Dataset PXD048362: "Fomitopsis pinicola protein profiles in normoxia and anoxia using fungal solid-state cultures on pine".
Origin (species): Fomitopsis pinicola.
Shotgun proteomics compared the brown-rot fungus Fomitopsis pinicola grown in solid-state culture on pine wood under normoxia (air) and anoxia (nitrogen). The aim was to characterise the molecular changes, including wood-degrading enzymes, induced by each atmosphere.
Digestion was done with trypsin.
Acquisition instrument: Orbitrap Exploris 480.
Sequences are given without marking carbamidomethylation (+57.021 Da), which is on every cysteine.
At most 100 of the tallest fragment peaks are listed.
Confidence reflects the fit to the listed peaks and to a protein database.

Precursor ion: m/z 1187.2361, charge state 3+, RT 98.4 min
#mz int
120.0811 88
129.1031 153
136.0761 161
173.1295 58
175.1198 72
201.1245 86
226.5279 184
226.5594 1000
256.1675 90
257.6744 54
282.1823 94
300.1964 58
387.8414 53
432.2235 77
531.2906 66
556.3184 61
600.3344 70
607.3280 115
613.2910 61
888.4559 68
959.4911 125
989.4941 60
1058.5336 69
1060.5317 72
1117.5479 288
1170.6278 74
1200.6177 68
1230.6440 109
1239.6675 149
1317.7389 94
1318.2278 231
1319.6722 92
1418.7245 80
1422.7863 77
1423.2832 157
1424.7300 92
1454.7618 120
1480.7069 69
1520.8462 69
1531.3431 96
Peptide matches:
  ATGGTLVSSLANLEGEESYEASYLGTAEEVVQER [good, 90%]
Elemental formula: C151H239N39O60 | Precursor mass error: +0.4 ppm | Intensity explained: 24% | Neutral mass: 3558.686 Da | Residues whose order the peaks leave open: A1-V7, S8-A21, S22-Y23, E28-V30, Q32-E33
Assigned peaks: immonium Y at 136.0761 | y1+ at 175.1198 | y3+ at 432.2235 | y4+ at 531.2906 | b7+ at 600.3344 | y7+ at 888.4559 | y8+ at 959.4911 | y9+ at 1060.5317 | y10+ at 1117.5479 | y11+ at 1230.6440 | y13+ at 1480.7069